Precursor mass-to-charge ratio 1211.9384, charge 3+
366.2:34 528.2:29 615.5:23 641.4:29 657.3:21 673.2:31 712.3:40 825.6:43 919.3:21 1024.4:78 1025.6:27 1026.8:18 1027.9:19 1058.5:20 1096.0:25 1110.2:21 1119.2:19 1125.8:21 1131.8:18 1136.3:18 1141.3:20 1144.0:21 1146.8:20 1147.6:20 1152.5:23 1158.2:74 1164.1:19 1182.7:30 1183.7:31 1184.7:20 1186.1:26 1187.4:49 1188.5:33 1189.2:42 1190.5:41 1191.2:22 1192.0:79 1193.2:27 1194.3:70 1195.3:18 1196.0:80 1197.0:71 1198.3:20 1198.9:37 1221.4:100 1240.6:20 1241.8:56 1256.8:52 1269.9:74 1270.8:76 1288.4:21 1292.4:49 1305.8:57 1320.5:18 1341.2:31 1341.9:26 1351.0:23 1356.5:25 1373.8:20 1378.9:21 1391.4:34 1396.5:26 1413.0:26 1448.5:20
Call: (ac)-ADEVALALQAAGS(ph)PSAAAAMEAASQPADEPLRK(tmtpro) (prob. 0.50); else (ac)-ADEVALALQAAGSPSAAAAMEAAS(ph)QPADEPLRK(tmtpro) (prob. 0.30); else (ac)-ADEVALALQAAGSPS(ph)AAAAMEAASQPADEPLRK(tmtpro) (prob. 0.10)
Taxon: Mus musculus; Neutral mass: 3632.793 Da
Annotated peaks (top candidate):
366.2 34 none
528.2 29 b5
615.5 23 y8^2+
641.4 29 b6
657.3 21 none
673.2 31 none
712.3 40 b7
825.6 43 b8
919.3 21 none
1024.4 78 b10 or b21^2+
1025.6 27 none
1026.8 18 none
1027.9 19 none
1058.5 20 none
1096.0 25 none
1110.2 21 none
1119.2 19 none
1125.8 21 none
1131.8 18 none
1136.3 18 y31^3+
1141.3 20 none
1144.0 21 none
1146.8 20 none
1147.6 20 none
1152.5 23 b12
1158.2 74 y20^2+
1164.1 19 none
1182.7 30 none
1183.7 31 none
1184.7 20 none
1186.1 26 none
1187.4 49 none
1188.5 33 none
1189.2 42 none
1190.5 41 none
1191.2 22 none
1192.0 79 none
1193.2 27 none
1194.3 70 b25-H2O^2+
1195.3 18 none
1196.0 80 none
1197.0 71 none
1198.3 20 none
1198.9 37 none
1221.4 100 none
1240.6 20 none
1241.8 56 y21^2+
1256.8 52 y23-H3PO4^2+
1269.9 74 y22^2+
1270.8 76 none
1288.4 21 none
1292.4 49 y24-H3PO4^2+
1305.8 57 y23^2+
1320.5 18 none
1341.2 31 y24^2+
1341.9 26 none
1351.0 23 none
1356.5 25 y25-H3PO4^2+
1373.8 20 none
1378.9 21 none
1391.4 34 none
1396.5 26 none
1413.0 26 y26-H3PO4^2+
1448.5 20 none

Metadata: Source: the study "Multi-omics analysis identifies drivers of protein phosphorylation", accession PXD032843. Derived from Mus musculus. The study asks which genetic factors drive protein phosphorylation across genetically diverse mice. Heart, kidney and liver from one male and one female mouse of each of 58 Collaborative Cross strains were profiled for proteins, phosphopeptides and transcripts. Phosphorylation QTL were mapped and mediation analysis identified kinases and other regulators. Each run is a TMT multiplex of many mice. Sample conditions: strain: Collaborative Cross strains (mixed in multiplex); material: kidney; treatment: fasted 6 hours; extract: Fe-NTA phosphopeptide enrichment; multiplexed samples: male and female mice of 58 Collaborative Cross strains plus pooled reference. The protease used was Lys-C. The peptide ions were fragmented by CID. Fragment tolerance: 0.5 m/z.